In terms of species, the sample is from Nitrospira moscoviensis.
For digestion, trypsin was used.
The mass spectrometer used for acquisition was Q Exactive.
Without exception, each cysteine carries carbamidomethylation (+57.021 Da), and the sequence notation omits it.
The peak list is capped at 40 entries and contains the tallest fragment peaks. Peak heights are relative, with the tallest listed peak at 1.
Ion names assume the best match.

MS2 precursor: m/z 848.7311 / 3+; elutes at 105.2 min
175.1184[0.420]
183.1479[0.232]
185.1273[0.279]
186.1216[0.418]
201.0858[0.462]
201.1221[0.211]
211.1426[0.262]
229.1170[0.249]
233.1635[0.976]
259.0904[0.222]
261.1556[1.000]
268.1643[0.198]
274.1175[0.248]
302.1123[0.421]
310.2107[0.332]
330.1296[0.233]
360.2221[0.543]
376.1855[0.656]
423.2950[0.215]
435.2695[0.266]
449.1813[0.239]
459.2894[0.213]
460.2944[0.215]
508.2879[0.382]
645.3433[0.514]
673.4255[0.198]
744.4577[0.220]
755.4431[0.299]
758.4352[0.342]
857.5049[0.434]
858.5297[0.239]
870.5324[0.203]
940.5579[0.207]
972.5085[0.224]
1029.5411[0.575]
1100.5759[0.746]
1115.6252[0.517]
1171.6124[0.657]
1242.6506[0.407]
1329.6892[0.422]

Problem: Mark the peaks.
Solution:
y1 +R 175.12
y4 +YVA 508.29
y5 +H 645.34
y6 +L 758.44
y7 +V 857.50
y8 +D 972.51
y9 +G 1029.54
y10 +A 1100.58
y11 +A 1171.61
y12 +A 1242.65
y13 +S 1329.69
b2 +IF 261.16
b3 +D 376.19
a2 233.16
int(DW-CO) 274.12
int(DW) 302.11
int(FDW) 449.18

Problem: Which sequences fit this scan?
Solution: {"IFDWFEDDFSAAAGDVLHYVAR": 0.99}
Probably co-isolated: M[Oxidation]GKPLVIIAEEVEGEALATLVVNK, charge 3, m/z 847.14; its peaks: y3 360.22, y4 459.29, y6 673.43, y7 744.46, b7 755.44